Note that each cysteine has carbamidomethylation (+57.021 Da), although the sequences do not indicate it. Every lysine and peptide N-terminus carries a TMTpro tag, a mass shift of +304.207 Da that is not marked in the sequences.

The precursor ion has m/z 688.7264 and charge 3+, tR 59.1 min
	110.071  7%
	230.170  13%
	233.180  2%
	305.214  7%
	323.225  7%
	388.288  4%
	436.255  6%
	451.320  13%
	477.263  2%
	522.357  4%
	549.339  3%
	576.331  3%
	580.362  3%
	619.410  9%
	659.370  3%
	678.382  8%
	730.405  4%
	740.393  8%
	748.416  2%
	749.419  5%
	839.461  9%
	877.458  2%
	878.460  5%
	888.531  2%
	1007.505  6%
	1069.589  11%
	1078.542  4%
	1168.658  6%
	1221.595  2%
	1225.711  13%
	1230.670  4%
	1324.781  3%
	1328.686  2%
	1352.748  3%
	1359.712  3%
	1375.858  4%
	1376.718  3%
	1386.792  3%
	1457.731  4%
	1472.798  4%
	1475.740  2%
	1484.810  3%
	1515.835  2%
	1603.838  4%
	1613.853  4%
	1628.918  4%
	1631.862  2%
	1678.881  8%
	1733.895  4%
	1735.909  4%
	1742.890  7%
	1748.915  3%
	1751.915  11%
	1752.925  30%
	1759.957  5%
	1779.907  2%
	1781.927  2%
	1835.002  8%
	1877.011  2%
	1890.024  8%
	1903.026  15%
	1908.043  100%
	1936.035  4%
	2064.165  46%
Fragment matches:
305.21  whole tag
436.26  b1
451.32  y1
549.34  b2
580.36  y2
678.38  b3
740.39  y3
749.42  y7-H2O^2
839.46  y4
1225.71  b5
1324.78  b6
1386.79  y6
1484.81  b7
1515.84  y7
1613.85  b8
1628.92  y8
2064.17  p
Sequence: MLEKDVCEK, high, 99%
Formula: C71[13C]21H157N15[15N]6O26S2
Intensity explained: 29%
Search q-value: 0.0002
Neutral mass: 2063.157 Da
Residues whose order the peaks leave open: K4-D5

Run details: Sample origin: Rattus norvegicus. Protease used: trypsin. Instrument | Q Exactive HF.